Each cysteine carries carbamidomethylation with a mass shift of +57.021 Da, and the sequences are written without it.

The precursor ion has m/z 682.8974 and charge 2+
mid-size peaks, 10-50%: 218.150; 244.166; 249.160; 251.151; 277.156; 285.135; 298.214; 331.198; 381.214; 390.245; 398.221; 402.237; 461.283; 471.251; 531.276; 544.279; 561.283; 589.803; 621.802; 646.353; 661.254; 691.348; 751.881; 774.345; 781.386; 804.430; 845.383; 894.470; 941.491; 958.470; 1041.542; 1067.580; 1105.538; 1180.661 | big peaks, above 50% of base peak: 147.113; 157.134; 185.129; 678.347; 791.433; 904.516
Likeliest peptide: AILYLIFEASPK
Reliability: 99%
Modified residues: none; Formula: C67H105N13O17; Monoisotopic mass: 1363.7751 Da; Precursor error: +3.7 ppm; Intensity explained: 56%; Bonds covered: 10 of 11; Taxon: Bombyx mori; Observed mass: 1363.780 Da
Assigned peaks: 147.113 = y(1)+, 157.134 = a(2)+, 185.129 = b(2)+, 244.166 = y(2)+, 249.160 = int(LY-CO), 277.156 = int(LY), 298.214 = b(3)+, 331.198 = y(3)+, 402.237 = y(4)+, 531.276 = y(5)+, 678.347 = y(6)+, 791.433 = y(7)+, 904.516 = y(8)+, 1067.580 = y(9)+, 1180.661 = y(10)+

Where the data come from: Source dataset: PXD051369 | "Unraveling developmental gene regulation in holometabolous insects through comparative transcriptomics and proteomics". The sample was sourced from Bombyx mori. Sample details: material: whole animal; time: pupa, day 3 post-pupation; stage: pupa. Enzyme: trypsin. MS instrument: Orbitrap Exploris 480 | fragmentation: HCD.